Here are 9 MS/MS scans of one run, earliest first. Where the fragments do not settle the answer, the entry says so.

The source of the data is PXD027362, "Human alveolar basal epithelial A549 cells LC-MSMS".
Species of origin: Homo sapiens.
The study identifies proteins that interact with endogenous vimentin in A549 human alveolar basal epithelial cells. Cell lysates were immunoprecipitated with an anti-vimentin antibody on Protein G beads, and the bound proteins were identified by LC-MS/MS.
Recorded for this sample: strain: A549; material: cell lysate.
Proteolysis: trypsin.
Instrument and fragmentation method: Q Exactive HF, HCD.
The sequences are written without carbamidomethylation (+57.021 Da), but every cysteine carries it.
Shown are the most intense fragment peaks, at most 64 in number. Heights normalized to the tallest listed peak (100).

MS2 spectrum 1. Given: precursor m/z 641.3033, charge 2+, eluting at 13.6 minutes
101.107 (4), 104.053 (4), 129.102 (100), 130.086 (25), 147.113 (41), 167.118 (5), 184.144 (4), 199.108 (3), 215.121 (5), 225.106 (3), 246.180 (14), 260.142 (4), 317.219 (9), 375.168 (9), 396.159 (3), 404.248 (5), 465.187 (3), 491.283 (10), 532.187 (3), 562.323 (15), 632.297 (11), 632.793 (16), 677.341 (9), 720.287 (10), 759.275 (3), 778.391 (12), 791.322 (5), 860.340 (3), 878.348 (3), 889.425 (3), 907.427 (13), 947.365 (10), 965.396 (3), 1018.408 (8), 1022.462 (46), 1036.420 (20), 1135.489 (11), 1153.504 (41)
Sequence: KMDETDASSAVK (prob. 0.99)
Molecular formula: C51H88N14O22S | Error: +0.2 ppm
Explained peaks: 101.107 [a1]; 104.053 [imm M]; 129.102 [y1-H2O]; 130.086 [y1-NH3]; 147.113 [y1]; 246.180 [y2]; 260.142 [b2]; 317.219 [y3]; 375.168 [b3]; 396.159 [b7 2+]; 404.248 [y4]; 491.283 [y5]; 562.323 [y6]; 632.297 [prec-H2O 2+]; 632.793 [prec-NH3 2+]; 677.341 [y7]; 720.287 [b6]; 778.391 [y8]; 791.322 [b7]; 860.340 [b8-H2O]; 878.348 [b8]; 889.425 [y9-H2O]; 907.427 [y9]; 947.365 [b9-H2O]; 965.396 [b9]; 1018.408 [b10-H2O]; 1022.462 [y10]; 1036.420 [b10]; 1135.489 [b11]; 1153.504 [y11]

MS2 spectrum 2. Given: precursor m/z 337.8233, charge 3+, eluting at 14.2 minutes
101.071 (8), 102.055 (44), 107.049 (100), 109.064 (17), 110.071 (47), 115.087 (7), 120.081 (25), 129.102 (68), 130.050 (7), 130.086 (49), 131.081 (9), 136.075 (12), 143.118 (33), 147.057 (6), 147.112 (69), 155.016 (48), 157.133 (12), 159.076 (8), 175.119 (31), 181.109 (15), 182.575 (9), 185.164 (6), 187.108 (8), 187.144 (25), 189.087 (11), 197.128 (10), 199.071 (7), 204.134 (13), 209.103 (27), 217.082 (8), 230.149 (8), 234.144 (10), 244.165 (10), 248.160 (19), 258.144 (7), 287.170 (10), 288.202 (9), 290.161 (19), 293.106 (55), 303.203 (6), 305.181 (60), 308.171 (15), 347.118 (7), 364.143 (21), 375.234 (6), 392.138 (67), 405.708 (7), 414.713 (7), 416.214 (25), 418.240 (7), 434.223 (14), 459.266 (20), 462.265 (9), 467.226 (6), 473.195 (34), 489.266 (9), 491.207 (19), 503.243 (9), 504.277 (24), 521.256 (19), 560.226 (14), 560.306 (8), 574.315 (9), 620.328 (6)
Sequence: none found

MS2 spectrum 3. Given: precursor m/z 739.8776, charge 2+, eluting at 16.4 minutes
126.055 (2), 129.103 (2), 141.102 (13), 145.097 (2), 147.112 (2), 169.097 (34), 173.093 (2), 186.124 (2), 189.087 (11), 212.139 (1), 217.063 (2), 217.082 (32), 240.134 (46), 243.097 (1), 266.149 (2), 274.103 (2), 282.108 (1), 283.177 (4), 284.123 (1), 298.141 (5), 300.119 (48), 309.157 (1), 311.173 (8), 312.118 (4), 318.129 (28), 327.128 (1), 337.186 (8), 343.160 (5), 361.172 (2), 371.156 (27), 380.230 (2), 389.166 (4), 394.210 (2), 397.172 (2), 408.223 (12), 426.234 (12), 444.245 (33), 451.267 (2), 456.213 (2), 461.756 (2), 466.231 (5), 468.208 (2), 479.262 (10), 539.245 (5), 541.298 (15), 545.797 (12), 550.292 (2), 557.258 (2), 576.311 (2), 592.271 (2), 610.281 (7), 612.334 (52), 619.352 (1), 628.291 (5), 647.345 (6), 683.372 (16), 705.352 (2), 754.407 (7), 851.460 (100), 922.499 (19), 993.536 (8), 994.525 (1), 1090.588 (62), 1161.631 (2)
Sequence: SETAPAAPAAAPPAEK (prob. 0.70); else SETAPAAPAAPAPAEK (prob. 0.30)
The fragments do not clearly separate these candidates.
Explained peaks for the leading candidate: 129.103 [y1-H2O]; 141.102 [AP-CO internal]; 145.097 [TA-CO internal]; 147.112 [y1]; 169.097 [AP internal]; 173.093 [TA internal]; 189.087 [a2]; 217.082 [b2]; 240.134 [APA internal]; 266.149 [APP internal]; 298.141 [PAE internal]; 300.119 [b3-H2O]; 311.173 [APAA internal]; 318.129 [b3]; 337.186 [PAAP internal]; 361.172 [a4]; 371.156 [b4-H2O]; 389.166 [b4]; 408.223 [PAAPA internal]; 426.234 [y9 2+]; 444.245 [y4]; 461.756 [y10 2+]; 468.208 [b5-H2O]; 479.262 [PAAPAA internal]; 539.245 [b6-H2O]; 541.298 [y5]; 545.797 [y12 2+]; 557.258 [b6]; 610.281 [b7-H2O]; 612.334 [y6]; 628.291 [b7]; 683.372 [y7]; 754.407 [y8]; 851.460 [y9]; 922.499 [y10]; 993.536 [y11]; 1090.588 [y12]; 1161.631 [y13]

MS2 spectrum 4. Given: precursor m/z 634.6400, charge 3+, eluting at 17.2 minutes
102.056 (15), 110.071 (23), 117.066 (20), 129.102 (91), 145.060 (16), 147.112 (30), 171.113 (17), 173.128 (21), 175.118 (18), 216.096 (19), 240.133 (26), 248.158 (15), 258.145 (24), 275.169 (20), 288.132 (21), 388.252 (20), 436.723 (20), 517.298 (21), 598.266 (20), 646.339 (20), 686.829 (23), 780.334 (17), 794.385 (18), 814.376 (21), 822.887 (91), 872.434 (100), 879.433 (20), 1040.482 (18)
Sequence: GSLGSQGAKDEPEEELQK (prob. 0.99)
Molecular formula: C78H128N22O33 | Error: -1.7 ppm
Explained peaks: 102.056 [imm E]; 117.066 [a2]; 129.102 [y1-H2O]; 145.060 [b2]; 147.112 [y1]; 171.113 [LG internal]; 216.096 [SQ internal]; 240.133 [b3-H2O]; 258.145 [b3]; 275.169 [y2]; 388.252 [y3]; 436.723 [y7 2+]; 517.298 [y4]; 598.266 [PEEEL internal]; 646.339 [y5]; 686.829 [y12 2+]; 794.385 [y14 2+]; 814.376 [b16 2+]; 822.887 [y15 2+]; 872.434 [y7]; 879.433 [y16 2+]

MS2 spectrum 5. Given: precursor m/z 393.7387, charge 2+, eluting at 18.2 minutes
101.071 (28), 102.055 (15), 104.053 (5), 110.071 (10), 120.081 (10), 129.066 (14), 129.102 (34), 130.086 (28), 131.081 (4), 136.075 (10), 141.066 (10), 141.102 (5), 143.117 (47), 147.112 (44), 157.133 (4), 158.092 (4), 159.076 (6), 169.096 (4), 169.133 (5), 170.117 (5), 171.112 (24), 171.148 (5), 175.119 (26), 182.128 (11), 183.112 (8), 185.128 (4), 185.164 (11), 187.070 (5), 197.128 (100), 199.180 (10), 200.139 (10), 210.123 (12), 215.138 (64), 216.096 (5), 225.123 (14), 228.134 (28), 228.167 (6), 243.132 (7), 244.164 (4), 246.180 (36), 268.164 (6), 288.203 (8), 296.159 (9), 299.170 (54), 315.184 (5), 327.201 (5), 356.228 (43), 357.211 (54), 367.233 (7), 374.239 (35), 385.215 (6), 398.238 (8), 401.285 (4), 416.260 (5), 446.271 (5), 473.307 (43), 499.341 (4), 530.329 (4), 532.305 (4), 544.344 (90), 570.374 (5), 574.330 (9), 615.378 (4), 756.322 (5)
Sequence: ELAVQVK (prob. 0.99)
Molecular formula: C35H63N9O11 | Error: -2.4 ppm
Explained peaks: 101.071 [imm Q]; 102.055 [a1]; 129.102 [y1-H2O]; 130.086 [y1-NH3]; 147.112 [y1]; 215.138 [a2]; 225.123 [b2-H2O]; 243.132 [b2]; 246.180 [y2]; 296.159 [b3-H2O]; 299.170 [AVQ internal]; 327.201 [VQV internal]; 356.228 [y3-H2O]; 357.211 [y3-NH3]; 374.239 [y3]; 398.238 [AVQV internal]; 473.307 [y4]; 544.344 [y5]

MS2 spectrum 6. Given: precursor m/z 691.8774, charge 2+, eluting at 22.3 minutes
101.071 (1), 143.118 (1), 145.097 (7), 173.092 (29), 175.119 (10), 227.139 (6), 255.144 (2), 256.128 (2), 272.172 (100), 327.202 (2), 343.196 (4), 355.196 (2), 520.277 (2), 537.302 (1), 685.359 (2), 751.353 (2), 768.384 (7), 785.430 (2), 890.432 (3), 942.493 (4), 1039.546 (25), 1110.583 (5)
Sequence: TAVAPSAVNLADPR picked at isotope +1 (prob. 0.90)
Molecular formula: C59H100N18O20
Explained peaks: 145.097 [a2]; 173.092 [b2]; 175.119 [y1]; 255.144 [y2-NH3]; 256.128 [APS internal]; 272.172 [y2]; 327.202 [VNL internal]; 343.196 [b4]; 355.196 [VAPS internal]; 520.277 [y10 2+]; 685.359 [y6]; 942.493 [y9]; 1039.546 [y10]; 1110.583 [b12]

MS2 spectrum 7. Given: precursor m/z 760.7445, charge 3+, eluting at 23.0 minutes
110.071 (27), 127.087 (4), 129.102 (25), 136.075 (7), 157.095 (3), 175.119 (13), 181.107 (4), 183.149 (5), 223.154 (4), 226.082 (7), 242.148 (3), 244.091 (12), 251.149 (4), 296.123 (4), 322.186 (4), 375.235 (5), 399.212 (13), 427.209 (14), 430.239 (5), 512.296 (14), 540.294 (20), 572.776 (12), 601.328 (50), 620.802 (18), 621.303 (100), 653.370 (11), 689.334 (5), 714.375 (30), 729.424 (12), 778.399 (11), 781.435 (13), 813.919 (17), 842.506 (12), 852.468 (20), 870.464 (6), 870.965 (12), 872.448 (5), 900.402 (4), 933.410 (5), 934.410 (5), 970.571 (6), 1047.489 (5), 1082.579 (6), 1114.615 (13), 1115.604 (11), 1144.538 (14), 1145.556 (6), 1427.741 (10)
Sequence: not identified

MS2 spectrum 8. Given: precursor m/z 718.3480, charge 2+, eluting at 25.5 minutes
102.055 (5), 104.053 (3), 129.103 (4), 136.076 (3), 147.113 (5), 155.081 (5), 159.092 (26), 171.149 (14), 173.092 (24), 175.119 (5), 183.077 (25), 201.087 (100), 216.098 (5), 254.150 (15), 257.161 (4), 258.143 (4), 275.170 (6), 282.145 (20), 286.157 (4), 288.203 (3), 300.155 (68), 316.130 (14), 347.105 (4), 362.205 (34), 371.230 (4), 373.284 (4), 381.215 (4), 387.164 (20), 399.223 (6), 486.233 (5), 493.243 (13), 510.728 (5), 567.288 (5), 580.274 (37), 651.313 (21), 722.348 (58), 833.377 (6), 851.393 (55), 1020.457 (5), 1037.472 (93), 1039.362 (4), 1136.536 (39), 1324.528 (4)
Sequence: EAVVWEAASMSQK (prob. 0.99)
Molecular formula: C62H98N16O21S | Error: +0.1 ppm
Explained peaks: 102.055 [a1]; 104.053 [imm M]; 129.103 [y1-H2O]; 147.113 [y1]; 159.092 [imm W]; 173.092 [a2]; 183.077 [b2-H2O]; 201.087 [b2]; 216.098 [SQ internal]; 257.161 [y2-H2O]; 258.143 [y2-NH3]; 275.170 [y2]; 282.145 [b3-H2O]; 286.157 [VW internal]; 300.155 [b3]; 316.130 [WE internal]; 362.205 [y3]; 371.230 [a4]; 381.215 [b4-H2O]; 387.164 [WEA internal]; 399.223 [b4]; 486.233 [VWEA internal]; 493.243 [y4]; 510.728 [y9-NH3 2+]; 567.288 [b5-H2O]; 580.274 [y5]; 651.313 [y6]; 722.348 [y7]; 833.377 [y8-H2O]; 851.393 [y8]; 1037.472 [y9]; 1136.536 [y10]

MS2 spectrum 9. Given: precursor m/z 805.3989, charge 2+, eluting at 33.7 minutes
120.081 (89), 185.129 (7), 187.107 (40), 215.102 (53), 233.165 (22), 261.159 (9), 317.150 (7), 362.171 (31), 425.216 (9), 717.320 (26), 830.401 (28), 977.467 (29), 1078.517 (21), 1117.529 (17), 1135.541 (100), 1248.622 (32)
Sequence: no peptide assigned